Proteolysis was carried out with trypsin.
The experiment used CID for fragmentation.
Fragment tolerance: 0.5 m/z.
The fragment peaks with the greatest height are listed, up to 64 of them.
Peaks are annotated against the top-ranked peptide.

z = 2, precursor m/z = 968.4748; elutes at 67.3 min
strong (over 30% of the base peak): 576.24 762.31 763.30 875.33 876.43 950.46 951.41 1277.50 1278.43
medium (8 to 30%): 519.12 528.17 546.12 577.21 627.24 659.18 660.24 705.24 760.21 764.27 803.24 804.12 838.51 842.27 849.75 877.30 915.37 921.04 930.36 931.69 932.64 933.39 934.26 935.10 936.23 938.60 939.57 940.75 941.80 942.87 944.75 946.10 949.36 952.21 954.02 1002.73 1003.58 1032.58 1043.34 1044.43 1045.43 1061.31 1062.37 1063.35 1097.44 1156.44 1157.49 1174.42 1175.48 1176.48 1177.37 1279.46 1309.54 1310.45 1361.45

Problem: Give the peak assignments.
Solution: 519.12: y4; 576.24: y5 +G; 705.24: y6 +E; 762.31: y7 +G; 875.33: y8 +I; 1176.48: y11 +DSV; 1277.50: y12 +T; 546.12: b5; 659.18: b6 +I; 760.21: b7 +T; 1174.42: b11; 528.17: b5-18; 1043.34: b10-18; 1156.44: b11-18; 1061.31: b10 or y10; 577.21: y5 iso1; 763.30: y7 iso1; 876.43: y8 iso1; 1157.49: b11-18 iso1; 1175.48: b11 iso1; 1278.43: y12 iso1

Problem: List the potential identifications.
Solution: MLDADITDSVIGEGC[Carbamidomethyl]VIK, high, 99%

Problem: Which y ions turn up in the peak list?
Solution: y4, y5, y6, y7, y8, y11 and y12.